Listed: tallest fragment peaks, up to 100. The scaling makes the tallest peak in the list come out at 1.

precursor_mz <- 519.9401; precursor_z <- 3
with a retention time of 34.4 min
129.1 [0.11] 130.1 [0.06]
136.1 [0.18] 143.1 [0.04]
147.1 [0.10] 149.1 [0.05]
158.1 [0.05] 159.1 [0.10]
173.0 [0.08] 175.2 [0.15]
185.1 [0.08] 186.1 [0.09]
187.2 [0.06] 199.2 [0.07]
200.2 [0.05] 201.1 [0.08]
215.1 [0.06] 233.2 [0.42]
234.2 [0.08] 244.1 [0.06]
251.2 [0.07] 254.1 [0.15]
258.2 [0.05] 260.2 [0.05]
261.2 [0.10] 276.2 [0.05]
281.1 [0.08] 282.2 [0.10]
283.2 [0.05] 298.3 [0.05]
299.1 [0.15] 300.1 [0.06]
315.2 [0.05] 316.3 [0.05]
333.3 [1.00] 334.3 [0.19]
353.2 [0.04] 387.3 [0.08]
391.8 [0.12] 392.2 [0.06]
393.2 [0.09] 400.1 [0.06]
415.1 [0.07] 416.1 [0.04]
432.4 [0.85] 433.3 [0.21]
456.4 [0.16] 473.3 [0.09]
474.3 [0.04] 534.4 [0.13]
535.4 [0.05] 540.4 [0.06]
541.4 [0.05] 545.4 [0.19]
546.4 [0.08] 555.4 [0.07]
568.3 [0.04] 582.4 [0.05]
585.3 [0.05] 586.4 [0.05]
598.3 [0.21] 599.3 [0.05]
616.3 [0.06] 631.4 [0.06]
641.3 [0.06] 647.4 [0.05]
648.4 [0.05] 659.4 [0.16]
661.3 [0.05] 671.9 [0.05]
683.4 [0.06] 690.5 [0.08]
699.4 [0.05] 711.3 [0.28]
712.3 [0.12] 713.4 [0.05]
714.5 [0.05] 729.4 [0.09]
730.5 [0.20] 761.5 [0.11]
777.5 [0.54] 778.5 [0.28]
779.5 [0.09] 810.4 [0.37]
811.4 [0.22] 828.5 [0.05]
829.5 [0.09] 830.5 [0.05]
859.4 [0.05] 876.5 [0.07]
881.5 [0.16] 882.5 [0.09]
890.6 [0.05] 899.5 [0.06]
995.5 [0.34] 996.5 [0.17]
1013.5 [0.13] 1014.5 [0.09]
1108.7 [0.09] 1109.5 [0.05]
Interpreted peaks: 175.2 y1 +R | 276.2 y2 +T | 333.3 y3 +G | 432.4 y4 +V | 545.4 y5 +L | 659.4 y6 +N | 730.5 y7 +A | 829.5 y8 +V | 540.4 y10++ +HL | 616.3 b5 | 729.4 b6 +L | 828.5 b7 +V | 899.5 b8 +A | 1013.5 b9 +N | 258.2 y2-H2O | 315.2 y3-H2O | 199.2 b2-H2O | 598.3 b5-H2O | 711.3 b6-H2O | 810.4 b7-H2O | 881.5 b8-H2O | 995.5 b9-H2O | 433.3 y4 isotope | 546.4 y5 isotope | 599.3 b5-H2O isotope | 712.3 b6-H2O isotope | 811.4 b7-H2O isotope | 830.5 y8 isotope | 882.5 b8-H2O isotope | 996.5 b9-H2O isotope | 1014.5 b9 isotope
Sequence: ESDFHLVANLVGTR, probability 99%
Modified residues: none; Formula: C68H108N20O22; Monoisotopic mass: 1556.7947 Da; Error: +2.4 ppm; Intensity explained: 48%; Protein match: Anhydromevalonate phosphate decarboxylase (Nmar_1597, A9A615); Residues: 50-63; Observed mass: 1556.798 Da

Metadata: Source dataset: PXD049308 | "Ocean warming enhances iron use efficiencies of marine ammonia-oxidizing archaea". Source species: Nitrosopumilus maritimus SCM1. Sample conditions: strain: SCM1; material: whole cells; medium: trace metal clean medium with 1 mM ammonia. The digest was prepared with trypsin. Instrument for these spectra: Orbitrap Fusion. Fragments were measured at unit resolution, so match them within 0.5 m/z.